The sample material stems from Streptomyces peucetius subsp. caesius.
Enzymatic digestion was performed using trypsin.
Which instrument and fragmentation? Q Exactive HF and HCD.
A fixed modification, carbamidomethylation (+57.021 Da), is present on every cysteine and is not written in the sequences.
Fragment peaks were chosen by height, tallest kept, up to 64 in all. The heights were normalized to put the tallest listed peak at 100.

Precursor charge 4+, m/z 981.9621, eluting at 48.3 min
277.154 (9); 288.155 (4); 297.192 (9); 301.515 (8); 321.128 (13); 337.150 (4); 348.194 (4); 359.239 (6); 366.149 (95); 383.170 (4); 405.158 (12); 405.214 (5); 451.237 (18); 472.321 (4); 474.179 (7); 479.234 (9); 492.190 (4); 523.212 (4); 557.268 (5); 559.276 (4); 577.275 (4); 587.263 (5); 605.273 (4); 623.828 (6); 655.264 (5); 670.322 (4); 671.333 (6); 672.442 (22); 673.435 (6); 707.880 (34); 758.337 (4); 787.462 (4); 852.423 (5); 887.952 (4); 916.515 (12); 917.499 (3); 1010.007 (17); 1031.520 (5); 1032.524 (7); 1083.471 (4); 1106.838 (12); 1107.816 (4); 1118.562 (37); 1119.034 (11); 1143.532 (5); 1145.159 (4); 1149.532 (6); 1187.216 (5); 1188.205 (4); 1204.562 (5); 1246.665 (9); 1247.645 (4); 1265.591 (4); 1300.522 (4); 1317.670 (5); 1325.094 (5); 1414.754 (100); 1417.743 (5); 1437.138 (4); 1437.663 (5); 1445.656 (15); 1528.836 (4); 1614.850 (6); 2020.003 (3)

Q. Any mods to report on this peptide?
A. No.

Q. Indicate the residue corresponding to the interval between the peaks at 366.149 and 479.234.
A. Observed 113.085, residue mass 113.084, matched to leucine or isoleucine (L/I).

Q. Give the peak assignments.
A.
y3 +IAR	359.239
y4 +I	472.321
y6 +SL	672.442
y7 +D	787.462
y8 +E	916.515
y9 +D	1031.520
y10 +S	1118.562
y11 +K	1246.665
y11^2+	623.828
y12 +A	1317.670
y13 +P	1414.754
y13^2+	707.880
y15 +SI	1614.850
y16^2+ +C	887.952
y18^2+ +PF	1010.007
y22^2+	1204.562
y25^2+ +PGS	1325.094
y28^2+ +PSG	1445.656
y32^3+	1106.838
y33^3+ +Q	1149.532
y34^3+ +I	1187.216
b3 +MAY	366.149
b4 +I	479.234
y28-NH3^2+	1437.138
a4	451.237
YI internal	277.154
PAK internal	297.192
CPF internal	405.158
YIQ internal	405.214
PFCS internal	492.190
PFCSI internal	605.273
y9 iso1	1032.524

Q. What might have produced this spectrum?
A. MAYIQGENKPSGPGSGDGCPFCSIPAKSDEDSLIIAR
Certainty: confident

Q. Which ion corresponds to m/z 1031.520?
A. That peak, m/z 1031.520, is y9: the last 9 residues (DEDSLIIAR), charge 1+.

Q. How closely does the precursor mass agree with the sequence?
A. Calculation gives m/z 981.9605, hence an error of +1.6 ppm.

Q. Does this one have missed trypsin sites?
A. The peptide has 1, after K27.

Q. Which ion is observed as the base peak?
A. The annotation at m/z 1414.754 is y13, which stands for the last 13 residues (PAKSDEDSLIIAR), charge 1+.